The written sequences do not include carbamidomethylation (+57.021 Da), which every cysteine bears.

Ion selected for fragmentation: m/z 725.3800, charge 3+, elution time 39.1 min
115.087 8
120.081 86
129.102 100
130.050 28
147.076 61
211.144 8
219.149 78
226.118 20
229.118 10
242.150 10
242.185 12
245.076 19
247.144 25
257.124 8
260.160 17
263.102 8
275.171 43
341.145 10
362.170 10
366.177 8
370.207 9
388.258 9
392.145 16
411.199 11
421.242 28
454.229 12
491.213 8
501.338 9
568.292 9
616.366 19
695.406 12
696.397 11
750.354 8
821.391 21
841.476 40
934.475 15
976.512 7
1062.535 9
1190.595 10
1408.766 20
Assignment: VFDEFKPLVEEPQN[Deamidated]LIKQ, 0.90
Elemental formula: C101H156N22O31
Calculated mass: 2173.1307 Da
Error: -5.8 ppm
Intensity explained: 71%
Protein match: Albumin (ALB, P02768)
Measured neutral mass: 2173.118 Da
Order not fixed by the main ion series: V1-F2, F5-K6, P7-L8, V9-E11, P12-Q13
Fragment ions:
  120.081 immonium F
  219.149 a2
  147.076 y1
  275.171 y2
  841.476 y7
  130.050 y1-NH3
  421.242 y7²⁺
  247.144 b2
  1408.766 y12
  226.118 internal-PQ
  616.366 y5
  245.076 internal-DE
  392.145 internal-FDE
  454.229 internal-PQN[Deamidated]L
  695.406 internal-PQN[Deamidated]LIK
  242.185 internal-IK
  341.145 internal-PQN[Deamidated]
  229.118 internal-VE
  362.170 b3
  388.258 y3
  568.292 internal-PLVEE
  501.338 y4
  263.102 internal-FD
  491.213 b4
  211.144 internal-PL
  976.512 b8

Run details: The sample was sourced from Homo sapiens. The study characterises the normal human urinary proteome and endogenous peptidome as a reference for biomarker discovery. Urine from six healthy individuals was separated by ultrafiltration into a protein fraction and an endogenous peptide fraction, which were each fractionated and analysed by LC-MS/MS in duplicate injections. Experimental condition: material: urine; clinical group: healthy; extract: protein fraction (ultrafiltration retentate, digested); fraction: fraction 6; method: LC-MS/MS, Q Exactive. Frag. method: HCD.